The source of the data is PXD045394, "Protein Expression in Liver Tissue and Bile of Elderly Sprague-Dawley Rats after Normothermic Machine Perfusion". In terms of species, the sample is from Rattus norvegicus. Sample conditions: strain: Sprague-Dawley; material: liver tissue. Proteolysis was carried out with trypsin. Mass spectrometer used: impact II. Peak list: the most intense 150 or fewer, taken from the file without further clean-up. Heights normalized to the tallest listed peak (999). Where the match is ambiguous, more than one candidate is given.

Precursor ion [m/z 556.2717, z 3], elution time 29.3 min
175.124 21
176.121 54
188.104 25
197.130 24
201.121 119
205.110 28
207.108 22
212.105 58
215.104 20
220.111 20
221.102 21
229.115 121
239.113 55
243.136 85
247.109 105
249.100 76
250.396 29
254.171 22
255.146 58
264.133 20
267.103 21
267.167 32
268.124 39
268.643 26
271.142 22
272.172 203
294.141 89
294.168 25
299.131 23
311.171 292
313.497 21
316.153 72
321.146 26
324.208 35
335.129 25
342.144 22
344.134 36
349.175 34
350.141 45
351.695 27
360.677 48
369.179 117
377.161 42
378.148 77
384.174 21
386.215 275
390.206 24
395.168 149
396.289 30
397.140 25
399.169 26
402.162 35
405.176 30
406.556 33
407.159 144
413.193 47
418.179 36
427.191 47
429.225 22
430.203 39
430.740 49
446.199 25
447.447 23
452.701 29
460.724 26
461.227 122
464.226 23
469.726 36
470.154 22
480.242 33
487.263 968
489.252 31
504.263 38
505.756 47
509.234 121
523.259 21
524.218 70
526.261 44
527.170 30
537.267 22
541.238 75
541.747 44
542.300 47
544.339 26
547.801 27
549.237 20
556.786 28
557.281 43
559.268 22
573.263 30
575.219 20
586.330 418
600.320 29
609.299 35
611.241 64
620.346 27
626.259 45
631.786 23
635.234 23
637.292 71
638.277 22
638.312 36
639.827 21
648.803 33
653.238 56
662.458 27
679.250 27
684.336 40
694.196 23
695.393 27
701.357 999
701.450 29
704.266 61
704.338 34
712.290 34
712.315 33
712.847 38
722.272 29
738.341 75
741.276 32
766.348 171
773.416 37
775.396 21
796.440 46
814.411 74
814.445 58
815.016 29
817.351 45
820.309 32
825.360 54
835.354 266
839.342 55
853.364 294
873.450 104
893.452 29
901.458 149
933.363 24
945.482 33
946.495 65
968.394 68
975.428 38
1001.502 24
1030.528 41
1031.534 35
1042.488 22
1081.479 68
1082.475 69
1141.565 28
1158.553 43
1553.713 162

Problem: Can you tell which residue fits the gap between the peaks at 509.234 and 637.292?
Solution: The match is glutamine (Q): gap 128.058, residue mass 128.059.

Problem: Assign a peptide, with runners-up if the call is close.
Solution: IEEHQESLDVTNPR
Estimated confidence: confident, 99%

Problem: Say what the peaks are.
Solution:
201.121  internal SL
212.105  internal NP
215.104  internal DV
243.136  b2
255.146  y2-NH3
272.172  y2
316.153  internal SLD
386.215  y3
395.168  internal EHQ
418.179  b7-H2O^2
427.191  b7^2
487.263  y4
509.234  b4
541.238  b9^2
586.330  y5
609.299  a5
637.292  b5
684.336  y6-NH3
701.357  y6
704.338  y12-NH3^2
712.847  y12^2
738.341  b13-NH3^2
766.348  b6
796.440  y7-H2O
814.445  y7
835.354  b7-H2O
853.364  b7
901.458  y8
1030.528  y9
1031.534  y9+i
1081.479  b9
1082.475  b9+i
1141.565  y10-NH3
1158.553  y10
1553.713  y13